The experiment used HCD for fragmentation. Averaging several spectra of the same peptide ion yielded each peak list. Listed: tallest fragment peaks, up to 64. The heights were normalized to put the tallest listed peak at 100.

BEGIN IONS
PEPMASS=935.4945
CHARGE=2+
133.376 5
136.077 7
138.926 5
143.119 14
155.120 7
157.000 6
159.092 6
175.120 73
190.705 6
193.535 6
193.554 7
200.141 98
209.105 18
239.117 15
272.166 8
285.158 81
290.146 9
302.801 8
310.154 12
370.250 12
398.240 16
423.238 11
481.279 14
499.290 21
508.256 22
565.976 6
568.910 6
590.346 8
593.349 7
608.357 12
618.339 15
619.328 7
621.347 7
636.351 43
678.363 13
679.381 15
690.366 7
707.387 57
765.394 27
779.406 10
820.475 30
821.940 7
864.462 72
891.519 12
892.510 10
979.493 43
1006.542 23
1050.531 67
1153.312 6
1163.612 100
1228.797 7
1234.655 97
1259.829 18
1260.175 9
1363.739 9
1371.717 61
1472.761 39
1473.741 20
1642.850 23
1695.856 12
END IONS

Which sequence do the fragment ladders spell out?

The precursor m/z of 935.4945 at charge 2+ translates to a neutral mass of 1868.974 Da.

y ladder as read from the C-terminus, with water plus a proton (19.018) as the base:
y1 175.120: +156.102 = R
y2 290.146: +115.026 = D
y4 508.256: +218.110 = possibly A + F (order not shown)
y5 621.347: +113.091 = L/I
y6 678.363: +57.016 = G
y7 765.394: +87.031 = S
y8 864.462: +99.068 = V
y9 979.493: +115.031 = D
y10 1050.531: +71.038 = A
y11 1163.612: +113.081 = L/I
y12 1234.655: +71.043 = A
y13 1371.717: +137.062 = H
y14 1472.761: +101.044 = T
y16 1642.850: +170.089 = possibly A + V, or G + L/I (order not shown)
From the end of the y ladder to the whole peptide (MH+): 227.13 = possibly A + R, or L/I + N, or Q + V (order not shown)

b series from the N-terminal end, starting value H+ (1.007):
b? 285.158: +284.151 = possibly Q + R (order not shown)
b? 398.240: +113.082 = L/I
b? 499.290: +101.050 = T
b? 636.351: +137.061 = H
b? 707.387: +71.036 = A
b? 820.475: +113.088 = L/I
b? 891.519: +71.044 = A
b? 1006.542: +115.023 = D

b 285.158 plus y 1642.850 differs from the neutral mass plus two protons by 57.02 = G

What the steps support is {227.13}GLTHALADVSGL{218.110}DR; they leave the rest open. L stands for leucine or isoleucine, which have the same mass.

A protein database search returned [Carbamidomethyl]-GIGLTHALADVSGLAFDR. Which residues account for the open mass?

[Carbamidomethyl]-GI weighs 227.127, for the gap of 227.13.
AF weighs 218.106, for the gap of 218.110.
Whole peptide: calculated 1868.974 Da, measured 1868.974.

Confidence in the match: almost certain, 99%
Identified fragments: 175.120 is y1, 200.141 is a2, 209.105 is internal-HA, 239.117 is internal-TH, 272.166 is internal-GLT, 285.158 is b3, 290.146 is y2, 310.154 is internal-THA, 370.250 is a4, 398.240 is b4, 423.238 is internal-LTHA, 481.279 is b5-H2O, 499.290 is b5, 508.256 is y4, 608.357 is a6, 618.339 is b6-H2O, 621.347 is y5, 636.351 is b6, 678.363 is y6, 707.387 is b7, 765.394 is y7, 820.475 is b8, 821.940 is y16²⁺, 864.462 is y8, 891.519 is b9, 892.510 is b9 M+1, 979.493 is y9, 1006.542 is b10, 1050.531 is y10, 1163.612 is y11, 1234.655 is y12, 1371.717 is y13, 1472.761 is y14, 1473.741 is y14 M+1, 1642.850 is y16